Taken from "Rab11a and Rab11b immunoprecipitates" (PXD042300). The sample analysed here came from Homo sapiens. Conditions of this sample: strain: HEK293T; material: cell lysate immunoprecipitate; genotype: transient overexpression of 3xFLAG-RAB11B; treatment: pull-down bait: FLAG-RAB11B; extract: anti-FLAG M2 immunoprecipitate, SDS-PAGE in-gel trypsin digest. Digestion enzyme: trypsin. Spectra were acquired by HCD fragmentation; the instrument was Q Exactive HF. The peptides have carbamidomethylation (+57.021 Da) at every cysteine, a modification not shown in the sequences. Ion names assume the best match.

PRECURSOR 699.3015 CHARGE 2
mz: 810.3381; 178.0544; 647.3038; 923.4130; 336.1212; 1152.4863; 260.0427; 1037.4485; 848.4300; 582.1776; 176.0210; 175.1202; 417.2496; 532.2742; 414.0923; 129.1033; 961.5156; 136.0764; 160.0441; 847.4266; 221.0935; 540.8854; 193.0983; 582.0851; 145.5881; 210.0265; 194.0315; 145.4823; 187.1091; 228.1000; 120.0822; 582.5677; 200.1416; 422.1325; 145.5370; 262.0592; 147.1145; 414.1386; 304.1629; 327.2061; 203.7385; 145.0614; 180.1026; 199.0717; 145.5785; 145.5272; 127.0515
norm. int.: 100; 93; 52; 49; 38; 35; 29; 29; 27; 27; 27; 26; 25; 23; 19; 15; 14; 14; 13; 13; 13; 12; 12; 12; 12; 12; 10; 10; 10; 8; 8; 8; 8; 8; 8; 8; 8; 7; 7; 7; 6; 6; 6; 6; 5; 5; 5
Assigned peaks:
y6 810.3381
y5 647.3038
y7 923.4130
y9 1152.4863
y8 1037.4485
y1 175.1202
y3 417.2496
y4 532.2742
b3-H2O 228.1000
y2 304.1629
b2 145.0614
b2-H2O 127.0515
Candidate: GSTDNLM[+31.9898]DDIER
Est. probability: 90%
Monoisotopic mass: 1396.5776 Da